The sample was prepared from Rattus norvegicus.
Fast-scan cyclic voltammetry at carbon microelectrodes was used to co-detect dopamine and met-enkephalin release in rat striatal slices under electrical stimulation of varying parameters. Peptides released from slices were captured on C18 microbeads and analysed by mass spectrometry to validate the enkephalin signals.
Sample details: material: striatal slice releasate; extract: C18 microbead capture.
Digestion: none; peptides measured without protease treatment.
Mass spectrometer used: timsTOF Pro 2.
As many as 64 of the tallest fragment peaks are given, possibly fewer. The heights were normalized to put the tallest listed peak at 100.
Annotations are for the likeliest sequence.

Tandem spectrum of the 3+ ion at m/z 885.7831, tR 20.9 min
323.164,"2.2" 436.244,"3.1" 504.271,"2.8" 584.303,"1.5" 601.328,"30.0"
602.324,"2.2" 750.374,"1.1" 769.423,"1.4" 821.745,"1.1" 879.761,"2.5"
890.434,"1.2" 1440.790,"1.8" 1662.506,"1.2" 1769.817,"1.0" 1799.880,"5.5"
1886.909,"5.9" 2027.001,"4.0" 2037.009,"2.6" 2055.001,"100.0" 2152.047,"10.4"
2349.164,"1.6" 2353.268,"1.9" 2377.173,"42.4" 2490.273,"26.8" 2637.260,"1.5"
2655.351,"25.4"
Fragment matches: {"2055.001": "b19", "2377.173": "b22", "601.328": "y5", "2490.273": "b23", "2655.351": "parent", "2152.047": "b20", "1886.909": "b17", "1799.880": "b16", "2027.001": "y18-NH3", "504.271": "y4", "2037.009": "b19-H2O", "879.761": "parent-H2O^3", "323.164": "int(PPQ)", "602.324": "y5 isotope", "1440.790": "b13", "2349.164": "a22", "584.303": "y5-NH3", "769.423": "y7"}
Leading candidate: SPAAERIRFILGEEDDSPAPPQLF 0.90
Mods: none
Elemental formula: C119H183N31O38
Monoisotopic mass: 2654.3340 Da
Measured neutral mass: 2654.327 Da